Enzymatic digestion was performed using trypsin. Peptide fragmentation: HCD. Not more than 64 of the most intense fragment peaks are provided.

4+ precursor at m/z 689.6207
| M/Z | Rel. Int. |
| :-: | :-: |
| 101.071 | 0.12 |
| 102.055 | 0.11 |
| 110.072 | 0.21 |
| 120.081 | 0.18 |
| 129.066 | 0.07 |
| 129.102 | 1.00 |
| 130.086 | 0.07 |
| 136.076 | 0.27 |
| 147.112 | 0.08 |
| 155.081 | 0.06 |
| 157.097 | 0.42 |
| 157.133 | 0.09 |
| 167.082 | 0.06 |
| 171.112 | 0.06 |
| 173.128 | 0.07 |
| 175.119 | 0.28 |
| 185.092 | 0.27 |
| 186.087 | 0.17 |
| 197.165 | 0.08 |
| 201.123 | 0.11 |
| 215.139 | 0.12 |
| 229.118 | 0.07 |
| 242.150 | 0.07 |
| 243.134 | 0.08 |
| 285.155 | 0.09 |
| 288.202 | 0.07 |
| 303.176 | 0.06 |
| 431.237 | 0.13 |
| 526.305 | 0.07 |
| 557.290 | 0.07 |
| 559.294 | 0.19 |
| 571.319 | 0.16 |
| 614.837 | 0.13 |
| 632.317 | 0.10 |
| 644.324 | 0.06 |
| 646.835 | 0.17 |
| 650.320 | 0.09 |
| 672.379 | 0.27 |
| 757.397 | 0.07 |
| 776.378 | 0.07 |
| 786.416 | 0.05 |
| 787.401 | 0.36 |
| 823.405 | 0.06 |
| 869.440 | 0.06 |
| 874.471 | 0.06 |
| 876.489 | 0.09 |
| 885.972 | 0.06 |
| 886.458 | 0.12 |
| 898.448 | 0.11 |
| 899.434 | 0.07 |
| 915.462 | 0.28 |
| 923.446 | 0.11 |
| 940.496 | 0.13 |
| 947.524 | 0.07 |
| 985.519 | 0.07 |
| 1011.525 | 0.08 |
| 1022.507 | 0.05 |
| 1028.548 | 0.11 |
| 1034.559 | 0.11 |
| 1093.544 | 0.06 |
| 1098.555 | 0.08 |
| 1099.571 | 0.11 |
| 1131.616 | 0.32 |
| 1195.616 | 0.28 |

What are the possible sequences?
* KLEADSLEVKASKEQALQDLQQQR: 99%

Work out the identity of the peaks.
imm Q = 101.071 | imm E = 102.055 | y1 = 175.119 | y2 = 303.176 | y3 = 431.237 | b5 = 557.290 | y4 = 559.294 | b6 = 644.324 | y5 = 672.379 | b7 = 757.397 | y13++ = 786.416 | y6 = 787.401 | y15++ = 885.972 | b8 = 886.458 | y7-NH3 = 898.448 | y7 = 915.462 | b9 = 985.519 | y8-NH3 = 1011.525 | y8 = 1028.548 | y9 = 1099.571

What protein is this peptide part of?
Early endosome antigen 1 (EEA1, Q15075), residues 734 to 757.

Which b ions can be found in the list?
b5, b6, b7, b8 and b9.

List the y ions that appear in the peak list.
y1, y2, y3, y4, y5, y6, y7, y8, y9, y13 and y15.

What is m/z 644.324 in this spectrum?
The peak at m/z 644.324 is the ion b6, which here means the first 6 residues (KLEADS), charge 1+.